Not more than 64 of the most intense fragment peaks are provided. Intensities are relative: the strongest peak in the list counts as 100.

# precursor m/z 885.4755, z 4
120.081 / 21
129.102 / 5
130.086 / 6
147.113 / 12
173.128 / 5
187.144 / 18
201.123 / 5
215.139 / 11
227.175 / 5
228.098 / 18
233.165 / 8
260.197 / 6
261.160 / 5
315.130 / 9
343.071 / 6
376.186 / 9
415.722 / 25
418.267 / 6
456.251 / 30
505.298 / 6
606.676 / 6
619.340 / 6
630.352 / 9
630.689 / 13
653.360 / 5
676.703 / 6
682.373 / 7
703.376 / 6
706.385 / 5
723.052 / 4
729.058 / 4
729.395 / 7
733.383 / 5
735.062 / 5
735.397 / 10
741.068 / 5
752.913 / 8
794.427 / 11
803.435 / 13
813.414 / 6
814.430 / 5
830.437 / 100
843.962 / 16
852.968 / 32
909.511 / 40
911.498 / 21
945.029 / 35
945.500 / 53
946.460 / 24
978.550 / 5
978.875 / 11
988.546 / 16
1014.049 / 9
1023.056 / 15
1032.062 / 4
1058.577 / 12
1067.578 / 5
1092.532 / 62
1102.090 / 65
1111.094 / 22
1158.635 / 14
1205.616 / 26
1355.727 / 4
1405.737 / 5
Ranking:
- TILDELIQRGHEVTVLASSASILFDPNNSSALK | 99%
Precursor mass error: +1.4 ppm | Share of listed intensity explained: 73% | Bonds covered: 20 of 32 | Taxon: Homo sapiens | Residues the ladder does not order: T1-I2, L3-E12, F24-D25, S30-A31
Assigned peaks: 830.44 (y8), 1102.09 (b21-H2O²⁺), 1092.53 (y10), 909.51 (b16²⁺), 945.03 (b17²⁺), 852.97 (b15²⁺), 1205.62 (y11), 415.72 (y8²⁺), 1111.09 (b21²⁺), 120.08 (immonium F), 187.14 (a2), 988.55 (b18²⁺), 843.96 (b15-H2O²⁺), 1023.06 (b19-H2O²⁺), 1158.64 (b22-H2O²⁺), 803.44 (b14²⁺), 630.69 (b17³⁺+i), 147.11 (y1), 1058.58 (b20-H2O²⁺), 215.14 (b2), 794.43 (b14-H2O²⁺), 630.35 (b17³⁺), 376.19 (int(LFD)), 233.17 (int(LF-CO)), 752.91 (b13²⁺), 130.09 (y1-NH3), 418.27 (y4), 703.38 (b12²⁺), 619.34 (y6), 260.20 (y2), 813.41 (y8-NH3), 606.68 (b16³⁺), 505.30 (y5), 733.38 (y7), 201.12 (y4-NH3²⁺), 1067.58 (b20²⁺), 129.10 (y1-H2O), 1405.74 (b12), 261.16 (int(LF)), 227.18 (int(IL)), 741.07 (b21³⁺), 1032.06 (b19²⁺)

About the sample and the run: The sample was prepared from Homo sapiens. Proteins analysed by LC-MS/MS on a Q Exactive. Recorded for this sample: method: Q Exactive, LC-MS/MS. Cleaved with trypsin. The experiment used HCD for fragmentation.